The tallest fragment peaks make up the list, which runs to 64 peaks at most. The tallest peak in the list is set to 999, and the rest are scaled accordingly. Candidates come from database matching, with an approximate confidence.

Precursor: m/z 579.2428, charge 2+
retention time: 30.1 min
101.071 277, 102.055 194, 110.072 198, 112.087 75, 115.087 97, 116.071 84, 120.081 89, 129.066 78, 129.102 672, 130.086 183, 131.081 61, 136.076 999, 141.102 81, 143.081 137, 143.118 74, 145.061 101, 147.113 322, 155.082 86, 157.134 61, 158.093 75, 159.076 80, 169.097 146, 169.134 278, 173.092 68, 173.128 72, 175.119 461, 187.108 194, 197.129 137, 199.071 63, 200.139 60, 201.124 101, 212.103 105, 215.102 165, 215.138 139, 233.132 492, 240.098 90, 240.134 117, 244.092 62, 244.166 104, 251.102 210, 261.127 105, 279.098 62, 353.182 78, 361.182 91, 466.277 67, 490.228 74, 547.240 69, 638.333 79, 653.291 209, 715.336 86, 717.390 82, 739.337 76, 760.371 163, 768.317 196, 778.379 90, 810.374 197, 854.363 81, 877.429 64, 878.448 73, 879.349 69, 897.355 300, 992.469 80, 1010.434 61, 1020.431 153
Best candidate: M[+15.9949]IEDYEADR, probability 99%
PTMs: oxidation on M1; Elemental formula: C47H72N12O20S; Theoretical neutral mass: 1156.4707 Da; Matched intensity: 37%; Bond coverage: 7 of 8; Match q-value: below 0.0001; Neutral mass: 1156.471 Da; Order not fixed by the main ion series: A7-D8
Peak annotations: 102.055 = imm(E), 112.087 = imm(R-NH3), 136.076 = imm(Y), 158.093 = y1-NH3+, 175.119 = y1+, 197.129 = b2-CH4SO+, 233.132 = a2+, 261.127 = b2+, 361.182 = y3+, 490.228 = y4+, 547.240 = p-CH4SO++, 653.291 = y5+, 768.317 = y6+, 879.349 = y7-H2O+, 897.355 = y7+, 1010.434 = y8+

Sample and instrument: The sample material stems from Drosophila melanogaster. The proteins had been digested by trypsin. Instrument: Q Exactive (fragmentation by HCD).